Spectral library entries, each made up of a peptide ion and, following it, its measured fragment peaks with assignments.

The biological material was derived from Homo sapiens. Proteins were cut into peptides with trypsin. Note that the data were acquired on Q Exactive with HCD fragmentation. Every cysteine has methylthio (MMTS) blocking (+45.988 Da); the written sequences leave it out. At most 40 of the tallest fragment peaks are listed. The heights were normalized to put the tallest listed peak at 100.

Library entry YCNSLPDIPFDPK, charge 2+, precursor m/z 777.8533
136.076 <100> [imm Y]
928.477 <78> [y8]
120.081 <67> [imm F]
685.321 <65> [PDIPFD internal]
244.166 <65> [y2]
603.313 <53> [y5]
283.144 <36>
129.102 <33> [y1-H2O]
360.155 <33> [PFD internal]
334.119 <30>
716.399 <28> [y6]
285.073 <27> [a2]
326.172 <26> [LPD internal]
313.067 <21> [b2]
613.332 <21>
496.129 <20> [b4-H2O]
311.032 <19>
110.072 <17>
213.087 <16> [PD internal]
147.113 <16> [y1]
409.149 <14>
255.113 <14>
306.123 <14>
333.091 <14>
159.091 <13>
592.339 <12>
173.129 <12>
226.155 <11> [y2-H2O]
202.082 <11> [NS internal]
130.086 <11> [y1-NH3]
542.209 <10>
297.093 <10>
419.141 <10>
582.208 <10>
311.140 <10>
599.235 <10>
160.043 <10>
315.166 <10> [NSL internal]
427.111 <9> [b3]
514.146 <9> [b4]
ID confidence: 99%

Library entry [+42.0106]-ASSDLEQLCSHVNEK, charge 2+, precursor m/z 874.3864
403.142 <100> [b4]
272.087 <89> [SSD-H2O internal]
862.349 <88> [y7]
290.097 <81> [SSD internal]
385.133 <68> [b4-H2O]
975.429 <67> [y8]
1232.533 <67> [y10]
1086.466 <60> [y9-NH3]
516.231 <52> [b5]
1103.492 <51> [y9]
201.087 <49> [b2]
390.197 <44> [y3]
626.323 <42> [y5]
713.356 <32> [y6]
1214.529 <31> [y10-H2O]
489.264 <29> [y4]
270.107 <28> [b3-H2O]
147.112 <26> [y1]
201.122 <25> [DL-CO internal]
645.264 <23> [b6]
258.144 <15> [y2-H2O]
1215.507 <14> [y10-NH3]
957.384 <13>
927.456 <12>
252.097 <12>
367.122 <12>
229.118 <12> [DL internal]
1069.442 <11>
480.212 <10>
532.220 <10>
129.102 <10> [y1-H2O]
673.309 <9> [y11^2]
183.076 <9> [b2-H2O]
353.179 <9>
572.296 <8>
240.097 <8>
136.076 <8>
243.132 <7> [LE internal]
175.119 <6>
197.126 <6>
ID confidence: 99%

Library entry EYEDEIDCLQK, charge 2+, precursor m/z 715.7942
247.107 <100>
265.117 <79> [a2]
136.075 <76> [imm Y]
652.278 <49> [y5]
102.055 <36> [a1]
245.076 <35> [ED internal]
1009.431 <35> [y8]
765.362 <34> [y6]
537.249 <29> [y4]
275.102 <28> [b2-H2O]
258.143 <27> [y2-NH3]
120.080 <24>
201.066 <20>
129.102 <20> [y1-H2O]
1138.473 <20> [y9]
159.113 <19>
275.170 <18> [y2]
894.410 <17> [y7]
147.113 <16> [y1]
283.143 <16>
368.161 <15>
378.112 <15> [IDC internal]
592.329 <14>
110.072 <13>
202.085 <12>
293.112 <12> [b2]
217.081 <12> [ED-CO internal]
227.065 <12> [ED-H2O internal]
388.256 <12> [y3]
404.143 <11> [b3-H2O]
392.213 <11>
519.169 <10> [b4-H2O]
257.160 <10> [y2-H2O]
130.086 <10> [y1-NH3]
705.412 <9>
240.134 <9>
876.401 <9> [y7-H2O]
584.224 <6>
101.071 <5> [imm Q]
397.183 <5>
ID confidence: 99%

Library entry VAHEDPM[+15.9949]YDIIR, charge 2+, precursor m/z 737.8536
859.464 <100> [y7-CH4SO]
110.071 <99> [imm H]
923.464 <58> [y7]
308.171 <56> [b3]
652.799 <48> [y10^2]
620.799 <35> [y10-CH4SO^2]
552.240 <34> [b5]
382.135 <33> [HED internal]
1103.538 <32> [y9-CH4SO]
974.488 <30> [y8-CH4SO]
267.108 <28> [HE internal]
705.853 <25> [prec-CH4SO^2]
401.286 <24> [y3]
1038.491 <23> [y8]
1167.525 <22> [y9]
175.119 <22> [y1]
209.103 <19> [AH internal]
437.213 <18> [b4]
453.172 <14> [AHED internal]
747.374 <12>
364.123 <11> [HED-H2O internal]
290.160 <11> [b3-H2O]
688.322 <10> [y11^2]
239.113 <10> [HE-CO internal]
249.098 <9> [HE-H2O internal]
338.145 <9> [AHE internal]
138.066 <9>
656.315 <7> [y11-CH4SO^2]
129.102 <6>
147.112 <6>
143.118 <6> [a2]
409.220 <5> [a4]
679.371 <3> [y5]
288.202 <3> [y2]
644.307 <3>
120.081 <3>
905.456 <3> [y7-H2O]
366.138 <3>
516.312 <3> [y4]
757.385 <3>
ID confidence: 99%

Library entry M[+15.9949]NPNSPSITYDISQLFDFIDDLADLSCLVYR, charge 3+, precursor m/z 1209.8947
1085.512 <100> [y9]
721.348 <99>
786.357 <93> [y6]
1428.647 <87> [y12]
1014.464 <86> [y8]
899.448 <77> [y7]
338.180 <58> [y2]
699.333 <54> [y5]
304.283 <48>
1541.732 <47> [y13]
857.370 <40> [b8]
560.211 <37> [b5]
1804.833 <32>
1236.516 <32> [b11]
342.128 <30>
1313.622 <29> [y11]
840.354 <29> [b8-NH3]
1198.587 <27> [y10]
299.134 <26> [PNS internal]
437.249 <25> [y3]
1021.455 <24>
262.084 <23> [b2]
1543.741 <22>
1688.800 <21> [y14]
1087.495 <20>
655.313 <19>
958.424 <19> [b9]
550.335 <18> [y4]
1951.914 <12>
839.377 <12> [b8-H2O]
906.421 <12>
1121.495 <12> [b10]
1803.817 <12> [y15]
344.144 <12> [IDD internal]
1207.538 <11>
1686.769 <11>
1950.872 <11> [y16]
380.144 <11> [TYD internal]
1237.537 <11>
329.183 <10> [ISQ internal]
ID confidence: 99%